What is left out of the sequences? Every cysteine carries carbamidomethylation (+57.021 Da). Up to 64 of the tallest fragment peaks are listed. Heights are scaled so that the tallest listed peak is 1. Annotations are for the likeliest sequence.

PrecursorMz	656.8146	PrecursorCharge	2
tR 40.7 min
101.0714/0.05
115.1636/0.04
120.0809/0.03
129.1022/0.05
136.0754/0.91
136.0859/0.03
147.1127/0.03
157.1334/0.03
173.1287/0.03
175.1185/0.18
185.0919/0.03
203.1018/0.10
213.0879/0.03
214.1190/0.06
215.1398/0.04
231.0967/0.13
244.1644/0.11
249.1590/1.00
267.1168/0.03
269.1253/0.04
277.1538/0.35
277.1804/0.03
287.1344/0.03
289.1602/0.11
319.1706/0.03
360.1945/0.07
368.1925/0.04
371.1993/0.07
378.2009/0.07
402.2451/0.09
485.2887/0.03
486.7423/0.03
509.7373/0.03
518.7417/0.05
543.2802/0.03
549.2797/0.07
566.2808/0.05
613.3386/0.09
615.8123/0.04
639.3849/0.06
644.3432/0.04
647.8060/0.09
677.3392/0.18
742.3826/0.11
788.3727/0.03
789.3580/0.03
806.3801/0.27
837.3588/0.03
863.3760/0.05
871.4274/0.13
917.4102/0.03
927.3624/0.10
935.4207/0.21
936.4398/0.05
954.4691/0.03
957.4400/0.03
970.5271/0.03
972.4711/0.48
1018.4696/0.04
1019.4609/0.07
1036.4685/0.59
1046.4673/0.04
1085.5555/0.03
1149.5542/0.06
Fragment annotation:
- 175.12: y1 +R
- 289.16: y2 +N
- 402.25: y3 +L
- 549.28: y4 +M(+15.99)
- 677.34: y5 +Q
- 806.38: y6 +E
- 935.42: y7 +E
- 1036.47: y8 +T
- 518.74: y8 2+
- 1149.55: y9 +L
- 277.15: b2 +YL
- 378.20: b3 +T
- 613.34: y5-CH4SO
- 742.38: y6-CH4SO
- 788.37: y6-H2O
- 789.36: y6-NH3
- 871.43: y7-CH4SO
- 917.41: y7-H2O
- 972.47: y8-CH4SO
- 486.74: y8-CH4SO 2+
- 509.74: y8-H2O 2+
- 1085.56: y9-CH4SO
- 566.28: y9-H2O 2+
- 360.19: b3-H2O
- 249.16: a2
- 647.81: precursor-H2O 2+
- 203.10: internal-TE-CO
- 213.09: internal-TE-H2O
- 215.14: internal-LT
- 231.10: internal-TE
- 101.07: imm Q
- 136.08: imm Y
Peptide call: YLTEEQM(+15.99)LNR (confident, 99%)
Chemical formula: C55H89N15O20S
Precursor mass error: +1.3 ppm
Backbone bonds with an ion: 9 of 9
Precursor neutral mass: 1311.615 Da
Order not shown by the fragments: none

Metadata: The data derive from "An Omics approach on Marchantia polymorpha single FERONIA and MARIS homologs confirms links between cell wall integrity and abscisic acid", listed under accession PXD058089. Organism(s): Marchantia polymorpha. The sample: run type: fraction series; material: thallus with rhizoids; pooled conditions: Tak-1, Tak-2, Mpfer-1, Mpmri-1; extract: strong cation exchange fractionation; fraction: SCX fraction 5. For digestion, trypsin was used. The measurements used Q Exactive Plus as the mass spectrometer and HCD for fragmentation.